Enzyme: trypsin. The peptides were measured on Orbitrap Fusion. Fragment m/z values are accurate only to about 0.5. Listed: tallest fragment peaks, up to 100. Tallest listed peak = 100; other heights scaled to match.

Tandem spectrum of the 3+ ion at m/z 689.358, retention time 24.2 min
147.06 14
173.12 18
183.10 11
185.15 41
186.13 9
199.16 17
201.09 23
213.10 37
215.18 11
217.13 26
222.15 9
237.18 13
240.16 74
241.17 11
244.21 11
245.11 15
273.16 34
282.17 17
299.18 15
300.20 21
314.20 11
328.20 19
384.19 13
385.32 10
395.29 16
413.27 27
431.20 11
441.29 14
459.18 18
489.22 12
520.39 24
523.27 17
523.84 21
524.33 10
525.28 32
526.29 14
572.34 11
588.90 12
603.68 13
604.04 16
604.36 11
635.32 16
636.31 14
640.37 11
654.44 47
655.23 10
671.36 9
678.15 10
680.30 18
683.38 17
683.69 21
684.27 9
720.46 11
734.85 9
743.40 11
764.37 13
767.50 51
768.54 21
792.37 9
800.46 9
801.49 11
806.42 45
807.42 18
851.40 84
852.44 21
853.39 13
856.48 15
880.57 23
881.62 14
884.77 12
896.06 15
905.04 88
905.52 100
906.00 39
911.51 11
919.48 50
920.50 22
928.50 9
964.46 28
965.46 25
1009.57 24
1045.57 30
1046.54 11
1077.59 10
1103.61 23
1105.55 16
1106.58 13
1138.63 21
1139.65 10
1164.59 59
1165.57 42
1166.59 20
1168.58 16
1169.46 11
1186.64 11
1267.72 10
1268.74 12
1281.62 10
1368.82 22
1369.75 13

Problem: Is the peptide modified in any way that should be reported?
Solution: None to report.

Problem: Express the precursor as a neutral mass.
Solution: (m/z − 1.00728) × 3 = 2065.052 Da.

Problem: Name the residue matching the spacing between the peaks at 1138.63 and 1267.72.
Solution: Taking the difference yields 129.09, in agreement with glutamate (E), residue mass 129.04.

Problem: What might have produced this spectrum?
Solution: EKPTEITEEELIESYKK (prob. 99%)

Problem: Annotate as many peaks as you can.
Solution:
  147.06 y1
  525.28 y4
  654.44 y5
  767.50 y6
  880.57 y7
  1009.57 y8
  1138.63 y9
  1267.72 y10
  1368.82 y11
  856.48 y14++
  905.04 y15++
  928.50 b8
  1186.64 b10
  240.16 b2-H2O
  1168.58 b10-H2O
  683.69 precursor-H2O+++
  526.29 y4 M+1
  768.54 y6 M+1
  881.62 y7 M+1
  1139.65 y9 M+1
  1169.46 b10-H2O M+1
  1369.75 y11 M+1

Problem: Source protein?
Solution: Uncharacterized protein (Nmar_0269, A9A337), residues 223 to 239.

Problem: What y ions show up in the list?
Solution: y1, y4, y5, y6, y7, y8, y9, y10, y11, y14 and y15.